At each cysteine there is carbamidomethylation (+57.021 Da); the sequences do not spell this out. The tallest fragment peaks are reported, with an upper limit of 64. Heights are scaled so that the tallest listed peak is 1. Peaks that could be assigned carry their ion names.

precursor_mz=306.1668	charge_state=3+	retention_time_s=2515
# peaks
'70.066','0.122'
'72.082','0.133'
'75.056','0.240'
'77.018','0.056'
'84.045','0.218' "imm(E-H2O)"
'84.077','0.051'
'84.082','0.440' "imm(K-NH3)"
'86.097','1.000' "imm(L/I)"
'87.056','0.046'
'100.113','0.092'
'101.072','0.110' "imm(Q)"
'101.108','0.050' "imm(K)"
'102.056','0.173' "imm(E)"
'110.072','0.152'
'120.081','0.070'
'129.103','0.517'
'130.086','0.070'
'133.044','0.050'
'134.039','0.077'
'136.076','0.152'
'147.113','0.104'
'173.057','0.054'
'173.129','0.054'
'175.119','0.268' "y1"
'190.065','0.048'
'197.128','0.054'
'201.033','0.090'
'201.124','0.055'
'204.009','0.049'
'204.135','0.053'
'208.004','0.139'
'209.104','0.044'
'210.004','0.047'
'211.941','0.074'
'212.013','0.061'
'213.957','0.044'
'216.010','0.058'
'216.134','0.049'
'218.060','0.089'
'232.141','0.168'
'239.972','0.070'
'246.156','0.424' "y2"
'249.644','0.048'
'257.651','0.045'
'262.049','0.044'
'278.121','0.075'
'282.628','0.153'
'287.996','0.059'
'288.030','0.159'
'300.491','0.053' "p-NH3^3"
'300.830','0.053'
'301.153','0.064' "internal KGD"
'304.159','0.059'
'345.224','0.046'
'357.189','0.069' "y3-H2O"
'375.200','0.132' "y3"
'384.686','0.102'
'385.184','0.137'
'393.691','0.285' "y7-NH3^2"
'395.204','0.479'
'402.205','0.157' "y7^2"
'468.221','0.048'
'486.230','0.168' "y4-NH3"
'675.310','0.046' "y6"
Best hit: LKGDQEAR - confident
PTMs: none; Calculated mass: 915.4774 Da; Intensity explained: 44%; Bonds covered: 5 of 7; Observed mass: 915.479 Da; Residues the ladder does not order: G3-Q5

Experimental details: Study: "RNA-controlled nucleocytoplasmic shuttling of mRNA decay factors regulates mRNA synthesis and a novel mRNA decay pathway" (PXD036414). The sample originates from Saccharomyces cerevisiae. Sample conditions: treatment: anti-FLAG pull-down (bait Xrn1-FLAG); extract: SDS-PAGE in-gel tryptic digest. Proteolysis was carried out with trypsin. These are HCD spectra acquired on Q Exactive.